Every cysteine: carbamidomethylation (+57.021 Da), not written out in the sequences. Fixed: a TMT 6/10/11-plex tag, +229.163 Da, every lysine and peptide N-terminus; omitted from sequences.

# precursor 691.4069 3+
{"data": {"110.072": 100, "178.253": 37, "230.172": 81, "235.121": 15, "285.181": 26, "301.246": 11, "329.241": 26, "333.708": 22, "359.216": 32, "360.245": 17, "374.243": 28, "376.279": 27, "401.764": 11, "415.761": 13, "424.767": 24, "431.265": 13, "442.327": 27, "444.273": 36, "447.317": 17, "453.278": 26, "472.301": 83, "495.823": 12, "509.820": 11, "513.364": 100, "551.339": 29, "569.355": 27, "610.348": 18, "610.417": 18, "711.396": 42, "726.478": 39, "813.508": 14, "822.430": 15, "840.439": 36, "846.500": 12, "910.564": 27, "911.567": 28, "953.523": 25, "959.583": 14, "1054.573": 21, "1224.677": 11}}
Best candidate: VIAPHTGLTLETM[+31.9898]AK 90%
Calculated mass: 2071.1753 Da; Taxon: Desulfitobacterium hafniense; Order taken from the database: none
Marked peaks: imm. H 110.072; cleaved tag 230.172; internal PH 235.121; a(1) 301.246; b(1) 329.241; b(5) 2+ 374.243; y(1) 376.279; b(6)-H2O 2+ 415.761; b(6) 2+ 424.767; b(2) 442.327; b(7)-H2O 2+ 444.273; y(2) 447.317; b(7) 2+ 453.278; b(8) 2+ 509.820; b(3) 513.364; b(9)-H2O 2+ 551.339; y(3) 610.348; b(4) 610.417; y(4) 711.396; y(5)-H2O 822.430; y(5) 840.439; y(6) 953.523; y(7) 1054.573; y(9) 1224.677

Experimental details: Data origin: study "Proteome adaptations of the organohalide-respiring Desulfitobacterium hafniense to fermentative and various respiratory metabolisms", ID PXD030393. The sample material stems from Desulfitobacterium hafniense DCB-2. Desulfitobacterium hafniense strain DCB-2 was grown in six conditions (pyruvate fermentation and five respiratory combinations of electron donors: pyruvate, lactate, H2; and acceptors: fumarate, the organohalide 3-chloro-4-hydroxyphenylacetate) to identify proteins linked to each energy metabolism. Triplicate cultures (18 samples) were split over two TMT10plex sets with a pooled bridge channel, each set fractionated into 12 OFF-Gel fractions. Sample conditions: strain: DCB-2; material: cells; extract: OFF-Gel peptide fraction; fraction: 09. The proteins were cleaved with trypsin. The fragmentation method was HCD, and the measurements were made on Orbitrap Fusion Lumos.